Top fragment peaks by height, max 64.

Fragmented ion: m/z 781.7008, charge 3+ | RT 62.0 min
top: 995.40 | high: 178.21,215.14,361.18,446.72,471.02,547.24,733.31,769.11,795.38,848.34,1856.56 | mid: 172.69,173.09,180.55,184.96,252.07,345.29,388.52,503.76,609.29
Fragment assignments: y3+ at 361.18, y5+ at 547.24, y7+ at 733.31, y8+ at 848.34, y9+ at 995.40, b7+ at 795.38, b8++ at 446.72, b11-H2O++ at 609.29, internal TL at 215.14
Proposed sequence: LHPQDFGPIETLFDADADGER (confidence 0.90)
Calculated monoisotopic mass: 2342.0815 Da | Mass error: -0.4 ppm | Share of listed intensity explained: 63% | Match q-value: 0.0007 | Source protein: Fatty acid synthase (MSMEI_4637, I7GCU8) | Position in protein: 794-814 | Organism: Mycolicibacterium smegmatis | Neutral mass: 2342.081 Da | Order taken from the database: L1-G7, I9-L12, A15-D16, A17-D18, G19-R21

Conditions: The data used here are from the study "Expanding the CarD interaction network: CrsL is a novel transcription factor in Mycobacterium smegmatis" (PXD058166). The biological material was derived from Mycolicibacterium smegmatis. Sample details: material: cells; genotype: wild type (untagged); time: exponential phase (6 h); medium: Middlebrook 7H9 with 0.2% glycerol and 0.05% Tween 80; extract: anti-FLAG immunoprecipitation eluate. The protease used was trypsin. These are HCD spectra acquired on Orbitrap Fusion Lumos.